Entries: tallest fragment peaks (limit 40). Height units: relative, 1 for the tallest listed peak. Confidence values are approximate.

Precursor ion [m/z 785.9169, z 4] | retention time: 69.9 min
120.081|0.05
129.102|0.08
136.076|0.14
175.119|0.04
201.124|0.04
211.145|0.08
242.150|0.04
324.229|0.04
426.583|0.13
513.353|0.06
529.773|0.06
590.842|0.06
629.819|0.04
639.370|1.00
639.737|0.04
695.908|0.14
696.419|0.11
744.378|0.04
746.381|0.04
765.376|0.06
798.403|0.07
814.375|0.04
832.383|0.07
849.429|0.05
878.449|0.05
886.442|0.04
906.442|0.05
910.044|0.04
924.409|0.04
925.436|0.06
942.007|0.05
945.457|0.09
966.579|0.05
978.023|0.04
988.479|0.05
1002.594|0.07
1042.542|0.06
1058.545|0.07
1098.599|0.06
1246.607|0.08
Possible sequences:
1) KDGNASGTTLLEALDC[Trioxidation]ILPPTRPTDKPLR - very weak
Neutral mass: 3139.638 Da
Peak labels:
175.119,y1
211.145,LP internal
324.229,ILP internal
426.583,y11+++
513.353,y4
529.773,b11++
590.842,y10++
629.819,b13++
639.370,y11++
695.908,y12++
814.375,b9-H2O
832.383,b9
942.007,y16++
945.457,b10
1058.545,b11
1098.599,y19++

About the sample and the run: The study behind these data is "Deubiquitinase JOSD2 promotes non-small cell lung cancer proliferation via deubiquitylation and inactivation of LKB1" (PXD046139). Sample organism: Homo sapiens. The study asks how the deubiquitinase JOSD2 promotes non-small cell lung cancer growth, and it identifies LKB1 as a substrate whose kinase activity JOSD2 suppresses. Sample conditions: material: cell lysate affinity pull-down. Digestion protease: trypsin. For these measurements the instrument was Q Exactive Plus and fragmentation was done by HCD.